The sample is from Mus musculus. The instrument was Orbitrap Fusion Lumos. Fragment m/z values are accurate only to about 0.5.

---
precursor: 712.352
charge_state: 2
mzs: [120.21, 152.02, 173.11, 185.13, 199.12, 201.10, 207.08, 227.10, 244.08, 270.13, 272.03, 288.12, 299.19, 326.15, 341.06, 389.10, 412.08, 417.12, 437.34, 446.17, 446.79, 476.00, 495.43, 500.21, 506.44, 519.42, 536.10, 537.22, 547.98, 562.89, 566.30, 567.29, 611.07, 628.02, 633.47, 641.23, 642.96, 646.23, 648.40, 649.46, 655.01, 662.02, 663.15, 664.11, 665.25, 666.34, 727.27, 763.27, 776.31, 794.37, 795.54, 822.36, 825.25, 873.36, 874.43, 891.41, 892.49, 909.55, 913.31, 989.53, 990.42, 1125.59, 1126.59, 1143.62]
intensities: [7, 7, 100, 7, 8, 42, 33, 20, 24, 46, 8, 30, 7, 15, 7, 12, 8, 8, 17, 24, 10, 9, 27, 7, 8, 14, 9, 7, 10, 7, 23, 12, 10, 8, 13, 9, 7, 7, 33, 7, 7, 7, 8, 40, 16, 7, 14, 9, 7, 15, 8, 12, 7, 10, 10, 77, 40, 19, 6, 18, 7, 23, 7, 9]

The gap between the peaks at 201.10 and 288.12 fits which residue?
gap=87.02; residue=serine (S); residue mass=87.03

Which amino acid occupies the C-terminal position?
Lysine, written K.

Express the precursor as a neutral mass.
From (m/z − 1.00728) × 2 we get 1422.689 Da.

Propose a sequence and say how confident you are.
1. SISFPEVPRS(+79.97)PK | secure, 99%

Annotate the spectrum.
244.08,y2+
763.27,y6+
989.53,y8+
495.43,y8++
201.10,b2+
288.12,b3+
227.10,y2-NH3+
566.30,y5-H3PO4+
646.23,y5-H2O+
794.37,y7-H3PO4+
874.43,y7-H2O+
891.41,y8-H3PO4+
1125.59,y10-H3PO4+
270.13,b3-H2O+
417.12,b4-H2O+
173.11,a2+
120.21,Imm-F
795.54,y7-H3PO4+ 13C
990.42,y8+ 13C
1126.59,y10-H3PO4+ 13C

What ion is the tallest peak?
It is a2+ at m/z 173.11: the first 2 residues (SI), charge 1+, minus CO.

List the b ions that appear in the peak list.
b2 and b3.

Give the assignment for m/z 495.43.
It is y8++ at m/z 495.43: the last 8 residues (PEVPRSPK), charge 2+.

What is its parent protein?
Supervillin (Svil, Q8K4L3), residues 218 to 229.